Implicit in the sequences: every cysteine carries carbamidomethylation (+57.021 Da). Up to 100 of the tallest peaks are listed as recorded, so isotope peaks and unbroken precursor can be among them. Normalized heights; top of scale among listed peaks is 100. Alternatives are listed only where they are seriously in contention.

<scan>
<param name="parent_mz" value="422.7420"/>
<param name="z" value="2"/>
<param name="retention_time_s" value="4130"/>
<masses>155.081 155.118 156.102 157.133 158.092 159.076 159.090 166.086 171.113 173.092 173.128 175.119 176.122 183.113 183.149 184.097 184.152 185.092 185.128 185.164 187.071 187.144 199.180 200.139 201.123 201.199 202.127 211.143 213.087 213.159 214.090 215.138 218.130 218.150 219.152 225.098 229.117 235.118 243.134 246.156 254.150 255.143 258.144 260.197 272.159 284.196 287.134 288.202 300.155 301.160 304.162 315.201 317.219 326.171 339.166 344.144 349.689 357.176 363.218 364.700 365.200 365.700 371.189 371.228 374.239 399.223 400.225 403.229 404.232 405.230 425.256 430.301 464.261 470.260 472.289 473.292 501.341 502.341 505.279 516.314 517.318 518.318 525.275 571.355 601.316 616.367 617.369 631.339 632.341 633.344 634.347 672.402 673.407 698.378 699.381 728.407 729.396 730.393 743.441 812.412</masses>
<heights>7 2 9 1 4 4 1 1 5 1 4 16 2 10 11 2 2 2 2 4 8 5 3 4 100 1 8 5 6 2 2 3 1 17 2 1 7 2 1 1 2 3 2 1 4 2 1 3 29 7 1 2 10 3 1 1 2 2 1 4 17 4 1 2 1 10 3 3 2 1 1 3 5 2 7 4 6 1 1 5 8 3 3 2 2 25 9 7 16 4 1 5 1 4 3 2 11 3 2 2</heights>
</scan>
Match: DIDALVAK (99%)
Elemental formula: C37H65N9O13
Monoisotopic mass: 843.4702 Da
Mass error: -0.9 ppm
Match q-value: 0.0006
Taxon: Ruegeria pomeroyi
Order taken from the database: D1-I2
Peak labels:
- a2, 201.123
- int(IDA), 300.155
- y6, 616.367
- y2, 218.150
- int(DALV), 399.223
- y3, 317.219
- y6 M+1, 617.369
- a2 M+1, 202.127
- int(IDA) M+1, 301.160
- b2, 229.117
- y5, 501.341
- y2-H2O, 200.139
- b7, 698.378
- y4, 430.301
- int(DALV) M+1, 400.225
- b7 M+1, 699.381
- y2 M+1, 219.152
- int(ALV), 284.196
- b3, 344.144
- y5 M+1, 502.341
Probably co-isolated: LPDLVER, 2+, precursor 421.24. Ions: y1 175.119, b2 211.143, y2 304.162, b3 326.171, y3 403.229, y4 516.314, y5 631.339

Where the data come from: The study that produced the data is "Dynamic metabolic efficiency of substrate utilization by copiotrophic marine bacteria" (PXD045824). The study's record names Alteromonas macleodii and Ruegeria pomeroyi DSS-3. Recorded for this sample: strain: DSS-3; material: cells; medium: acetate. Proteolytic enzyme: trypsin. The experiment used Orbitrap Fusion as its mass spectrometer.